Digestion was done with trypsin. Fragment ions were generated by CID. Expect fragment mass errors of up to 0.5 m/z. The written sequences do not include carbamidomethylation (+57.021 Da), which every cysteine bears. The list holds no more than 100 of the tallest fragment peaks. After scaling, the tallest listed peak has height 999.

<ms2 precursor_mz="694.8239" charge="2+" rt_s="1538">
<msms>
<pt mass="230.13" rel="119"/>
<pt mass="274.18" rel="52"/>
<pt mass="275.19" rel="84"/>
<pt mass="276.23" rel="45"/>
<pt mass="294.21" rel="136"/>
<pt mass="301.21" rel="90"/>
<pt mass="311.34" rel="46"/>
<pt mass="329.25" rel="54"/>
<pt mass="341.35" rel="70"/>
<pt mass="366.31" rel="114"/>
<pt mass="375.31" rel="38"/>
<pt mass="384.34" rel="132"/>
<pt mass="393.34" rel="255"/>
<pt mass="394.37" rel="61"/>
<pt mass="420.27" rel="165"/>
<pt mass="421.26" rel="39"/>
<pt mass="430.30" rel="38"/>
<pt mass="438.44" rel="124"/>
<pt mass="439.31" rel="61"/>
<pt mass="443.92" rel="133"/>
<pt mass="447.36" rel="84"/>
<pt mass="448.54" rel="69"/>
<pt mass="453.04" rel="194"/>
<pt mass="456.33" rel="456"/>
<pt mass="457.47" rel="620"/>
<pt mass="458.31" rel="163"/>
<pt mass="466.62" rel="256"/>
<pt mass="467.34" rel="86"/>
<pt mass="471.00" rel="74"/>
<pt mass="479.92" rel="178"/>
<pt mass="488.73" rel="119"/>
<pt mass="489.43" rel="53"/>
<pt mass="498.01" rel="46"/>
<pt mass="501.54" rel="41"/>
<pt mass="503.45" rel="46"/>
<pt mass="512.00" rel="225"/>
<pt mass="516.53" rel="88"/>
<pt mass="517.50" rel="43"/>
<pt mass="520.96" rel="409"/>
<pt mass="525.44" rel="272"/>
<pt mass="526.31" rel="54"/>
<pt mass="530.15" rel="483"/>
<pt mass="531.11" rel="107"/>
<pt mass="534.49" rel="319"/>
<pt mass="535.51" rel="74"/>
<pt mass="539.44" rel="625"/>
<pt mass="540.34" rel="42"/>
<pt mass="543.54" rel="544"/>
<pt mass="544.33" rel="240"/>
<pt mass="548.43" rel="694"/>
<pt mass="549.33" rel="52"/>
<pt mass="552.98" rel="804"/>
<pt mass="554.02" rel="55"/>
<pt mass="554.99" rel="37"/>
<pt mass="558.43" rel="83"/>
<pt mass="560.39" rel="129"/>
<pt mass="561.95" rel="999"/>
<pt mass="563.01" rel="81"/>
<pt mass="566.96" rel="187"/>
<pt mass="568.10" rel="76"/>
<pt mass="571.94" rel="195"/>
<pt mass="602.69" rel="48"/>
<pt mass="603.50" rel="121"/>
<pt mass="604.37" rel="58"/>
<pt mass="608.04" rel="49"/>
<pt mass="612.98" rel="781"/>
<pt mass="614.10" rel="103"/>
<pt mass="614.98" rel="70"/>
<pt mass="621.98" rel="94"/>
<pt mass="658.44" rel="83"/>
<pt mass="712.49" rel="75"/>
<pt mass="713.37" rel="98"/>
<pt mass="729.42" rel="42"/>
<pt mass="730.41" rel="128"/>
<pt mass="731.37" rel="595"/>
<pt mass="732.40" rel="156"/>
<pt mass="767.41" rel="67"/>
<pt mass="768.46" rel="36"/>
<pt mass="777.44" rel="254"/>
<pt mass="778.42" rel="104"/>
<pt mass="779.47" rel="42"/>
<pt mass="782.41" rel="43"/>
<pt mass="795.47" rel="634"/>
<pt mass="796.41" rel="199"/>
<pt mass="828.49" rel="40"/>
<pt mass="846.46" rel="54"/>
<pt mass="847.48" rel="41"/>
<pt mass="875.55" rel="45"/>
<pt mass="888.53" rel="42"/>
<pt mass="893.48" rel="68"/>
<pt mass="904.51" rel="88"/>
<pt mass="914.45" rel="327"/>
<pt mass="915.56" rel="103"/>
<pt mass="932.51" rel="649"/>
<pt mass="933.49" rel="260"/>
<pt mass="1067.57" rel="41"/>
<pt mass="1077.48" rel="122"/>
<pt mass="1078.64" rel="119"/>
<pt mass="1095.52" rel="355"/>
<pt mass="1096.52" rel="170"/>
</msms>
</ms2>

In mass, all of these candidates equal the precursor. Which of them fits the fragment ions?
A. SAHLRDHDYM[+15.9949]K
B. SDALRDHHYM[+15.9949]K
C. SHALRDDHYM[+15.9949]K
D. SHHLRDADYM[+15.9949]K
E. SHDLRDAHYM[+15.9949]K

It's B: SDALRDHHYM[+15.9949]K. How many b and y ions match? 8 for A, 17 for B, 8 for C, 9 for D and 10 for E.

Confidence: 0.98
Labelled peaks: b3 (274.18), y2 (294.21), y5++ (366.31), y3 (457.47), y3 isotope (458.31), b5-H2O (525.44), b9++ (548.43), y8++ (558.43), b10++ (621.98), b6 (658.44), y5 (731.37), y5 isotope (732.40), a7 (767.41), b7-H2O (777.44), b7 (795.47), b7 isotope (796.41), y6-H2O (828.49), y6 (846.46), a8 (904.51), b8-H2O (914.45), b8-H2O isotope (915.56), b8 (932.51), b8 isotope (933.49), a9 (1067.57), b9-H2O (1077.48), b9 (1095.52), b9 isotope (1096.52)